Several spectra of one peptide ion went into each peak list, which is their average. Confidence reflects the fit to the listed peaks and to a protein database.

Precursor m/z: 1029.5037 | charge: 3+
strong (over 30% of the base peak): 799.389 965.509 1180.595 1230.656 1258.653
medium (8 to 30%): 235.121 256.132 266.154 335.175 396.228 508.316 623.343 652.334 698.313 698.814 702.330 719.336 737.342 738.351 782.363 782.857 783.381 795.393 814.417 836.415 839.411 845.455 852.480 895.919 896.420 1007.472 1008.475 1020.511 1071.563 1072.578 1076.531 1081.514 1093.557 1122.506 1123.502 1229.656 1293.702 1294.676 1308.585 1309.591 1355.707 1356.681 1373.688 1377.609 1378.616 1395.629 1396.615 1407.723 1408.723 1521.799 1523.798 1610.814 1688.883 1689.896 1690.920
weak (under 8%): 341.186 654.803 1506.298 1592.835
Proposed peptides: {"FDHHSIVGNNW[Trp->Kynurenin]SPALNISQGLGDDFTLK": "fairly confident"}
Molecular formula: C137H204N38O44 | Calculated monoisotopic mass: 3085.4894 Da | Intensity explained: 37% | Protein: Ferrienterobactin receptor (fepA, P05825) | Position in protein: 454-481 | Taxon: Escherichia coli | Order not shown by the fragments: F1-I6, G8-N9, N10-S12, P13-L15, G20-L21, G22-D23, F25-K28
Ions assigned: 508.316 y4, 623.343 y5, 795.393 y7, 965.509 y9, 1093.557 y10, 1180.595 y11, 1293.702 y12, 1407.723 y13, 1688.883 y16, 737.342 b6, 836.415 b7, 1007.472 b9, 1076.531 y10-NH3, 719.336 b6-H2O, 1081.514 b20-NH3++, 256.132 int. SPA, 396.228 int. PALN, 1008.475 b9 M+1, 1408.723 y13 M+1, 1689.896 y16 M+1, 1690.920 y16 M+2

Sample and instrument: This one is from Escherichia coli. Fragmented by HCD.